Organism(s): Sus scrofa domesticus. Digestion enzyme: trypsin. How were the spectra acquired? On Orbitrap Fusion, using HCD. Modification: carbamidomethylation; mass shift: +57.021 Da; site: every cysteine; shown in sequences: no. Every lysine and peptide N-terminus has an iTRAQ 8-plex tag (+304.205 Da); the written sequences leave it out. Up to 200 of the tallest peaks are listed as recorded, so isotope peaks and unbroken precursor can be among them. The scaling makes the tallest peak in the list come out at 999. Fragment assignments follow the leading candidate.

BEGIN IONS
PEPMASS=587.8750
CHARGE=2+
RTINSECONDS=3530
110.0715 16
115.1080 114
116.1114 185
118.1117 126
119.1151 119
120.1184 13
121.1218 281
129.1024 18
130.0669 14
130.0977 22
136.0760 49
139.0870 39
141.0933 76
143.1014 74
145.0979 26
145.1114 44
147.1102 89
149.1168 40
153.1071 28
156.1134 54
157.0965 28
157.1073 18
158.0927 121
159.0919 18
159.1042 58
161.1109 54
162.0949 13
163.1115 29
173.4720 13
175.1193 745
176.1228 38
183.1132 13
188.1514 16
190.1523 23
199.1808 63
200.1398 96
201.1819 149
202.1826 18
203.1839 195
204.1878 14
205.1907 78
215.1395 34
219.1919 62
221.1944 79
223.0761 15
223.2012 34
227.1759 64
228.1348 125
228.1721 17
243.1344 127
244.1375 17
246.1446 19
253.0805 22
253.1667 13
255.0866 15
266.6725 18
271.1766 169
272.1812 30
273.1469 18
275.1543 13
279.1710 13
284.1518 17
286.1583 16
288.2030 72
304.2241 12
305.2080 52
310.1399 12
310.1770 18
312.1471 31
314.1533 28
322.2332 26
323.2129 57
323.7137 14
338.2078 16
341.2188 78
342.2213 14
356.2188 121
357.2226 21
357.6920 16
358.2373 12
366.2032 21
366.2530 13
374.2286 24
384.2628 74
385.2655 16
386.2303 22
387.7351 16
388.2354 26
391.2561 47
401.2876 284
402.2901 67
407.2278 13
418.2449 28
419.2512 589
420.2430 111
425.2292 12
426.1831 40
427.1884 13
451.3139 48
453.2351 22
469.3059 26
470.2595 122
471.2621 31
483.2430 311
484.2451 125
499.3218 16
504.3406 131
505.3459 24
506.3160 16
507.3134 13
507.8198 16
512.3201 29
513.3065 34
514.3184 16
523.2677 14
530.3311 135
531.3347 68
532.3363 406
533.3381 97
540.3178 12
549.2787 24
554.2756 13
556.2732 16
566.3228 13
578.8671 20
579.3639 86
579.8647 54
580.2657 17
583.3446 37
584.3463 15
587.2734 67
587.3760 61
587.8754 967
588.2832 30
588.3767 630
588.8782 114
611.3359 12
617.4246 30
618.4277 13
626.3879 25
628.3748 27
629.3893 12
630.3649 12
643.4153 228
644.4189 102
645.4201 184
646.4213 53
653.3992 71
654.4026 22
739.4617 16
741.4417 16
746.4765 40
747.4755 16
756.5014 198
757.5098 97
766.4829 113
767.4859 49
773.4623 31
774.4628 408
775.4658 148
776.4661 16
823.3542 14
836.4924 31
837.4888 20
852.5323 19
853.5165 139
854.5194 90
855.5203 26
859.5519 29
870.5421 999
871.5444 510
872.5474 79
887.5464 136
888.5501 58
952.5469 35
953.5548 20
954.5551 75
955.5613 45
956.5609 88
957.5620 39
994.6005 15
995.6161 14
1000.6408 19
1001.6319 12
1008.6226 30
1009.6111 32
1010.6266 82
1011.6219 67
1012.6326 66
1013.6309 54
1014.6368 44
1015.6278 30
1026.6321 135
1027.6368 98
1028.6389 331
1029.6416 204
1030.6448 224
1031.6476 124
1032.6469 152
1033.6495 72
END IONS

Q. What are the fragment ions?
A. 175.1193: y1, 288.2030: y2, 401.2876: y3, 530.3311: y4, 643.4153: y5, 756.5014: y6, 419.2512: b1, 532.3363: b2, 645.4201: b3, 774.4628: b4, 887.5464: b5, 1000.6408: b6, 157.1073: y1-H2O, 158.0927: y1-NH3, 271.1766: y2-NH3, 384.2628: y3-NH3, 512.3201: y4-H2O, 513.3065: y4-NH3, 626.3879: y5-NH3, 739.4617: y6-NH3, 391.2561: a1, 504.3406: a2, 617.4246: a3, 746.4765: a4, 859.5519: a5, 578.8671: prec-H2O++, 579.3639: prec-NH3++, 587.8754: prec++, 199.1808: int. II-CO, 215.1395: int. IE-CO, 227.1759: int. II, 243.1344: int. IE, 338.2078: int. IIE-H2O, 356.2188: int. IIE, 469.3059: int. IIEL, 115.1080: reporter ion, 116.1114: reporter ion, 118.1117: reporter ion, 119.1151: reporter ion, 120.1184: reporter ion, 121.1218: reporter ion, 176.1228: y1 isotope, 244.1375: int. IE isotope, 272.1812: y2-NH3 isotope, 357.2226: int. IIE isotope, 385.2655: y3-NH3 isotope, 402.2901: y3 isotope, 505.3459: a2 isotope, 531.3347: y4 isotope, 533.3381: b2 isotope, 579.8647: prec-NH3++ isotope, 588.3767: prec++ isotope, 588.8782: prec++ 2nd isotope, 618.4277: a3 isotope, 644.4189: y5 isotope, 646.4213: b3 isotope, 747.4755: a4 isotope, 757.5098: y6 isotope, 775.4658: b4 isotope, 776.4661: b4 2nd isotope, 888.5501: b5 isotope

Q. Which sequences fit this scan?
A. NIIELLR - 0.85; NLLELLR - 0.05; NLLELIR - 0.05
The sequence fits with Ile and with Leu.

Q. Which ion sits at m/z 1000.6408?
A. The annotation at m/z 1000.6408 is b6, which stands for the first 6 residues (NIIELL), charge 1+.

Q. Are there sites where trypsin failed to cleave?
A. No site was missed.